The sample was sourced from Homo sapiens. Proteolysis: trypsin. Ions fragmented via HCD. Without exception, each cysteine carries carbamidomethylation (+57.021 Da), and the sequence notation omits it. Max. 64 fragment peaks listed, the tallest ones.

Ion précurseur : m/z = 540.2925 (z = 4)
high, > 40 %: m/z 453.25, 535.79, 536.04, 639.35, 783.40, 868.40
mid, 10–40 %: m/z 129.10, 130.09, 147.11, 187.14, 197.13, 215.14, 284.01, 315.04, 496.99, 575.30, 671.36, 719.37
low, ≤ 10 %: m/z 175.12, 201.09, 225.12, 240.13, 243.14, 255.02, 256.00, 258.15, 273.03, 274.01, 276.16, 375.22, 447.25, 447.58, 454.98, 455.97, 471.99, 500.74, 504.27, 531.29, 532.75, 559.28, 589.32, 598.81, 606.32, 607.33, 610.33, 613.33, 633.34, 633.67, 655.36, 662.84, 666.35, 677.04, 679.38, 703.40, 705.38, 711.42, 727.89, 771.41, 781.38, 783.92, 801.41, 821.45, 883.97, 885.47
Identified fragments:
- y1 +K, 147.11
- y2 +E, 276.16
- y3 +V, 375.22
- y4 +E, 504.27
- y5 +A, 575.30
- y6 +K, 703.40
- y11^2, 679.38
- y11^3, 453.25
- y15^3, 610.33
- y16^3 +S, 639.35
- y17^3 +L, 677.04
- b2 +EL, 243.14
- b7, 801.41
- b17^3, 671.36
- y1-H2O, 129.10
- y1-NH3, 130.09
- y2-H2O, 258.15
- y12-H2O^2, 727.89
- b2-H2O, 225.12
- b7-H2O, 783.40
- b10-H2O^2, 598.81
- b11-H2O^2, 662.84
- b12-H2O^2, 719.37
- b13-NH3^2, 783.92
- a2, 215.14
- p-H2O^4, 535.79
- p-NH3^4, 536.04
- internal-AE, 201.09
Sequence: ELSSLRDQREQLKAEVEK - 99%
Chemical formula: C90H156N28O33 | Mass error: +0.9 ppm | Explained intensity: 64% | Backbone bonds with an ion: 10 of 17 | From protein: Meiotic nuclear division protein 1 homolog (MND1, Q9BWT6) | Order not fixed by the main ion series: S4-D7, Q8-L12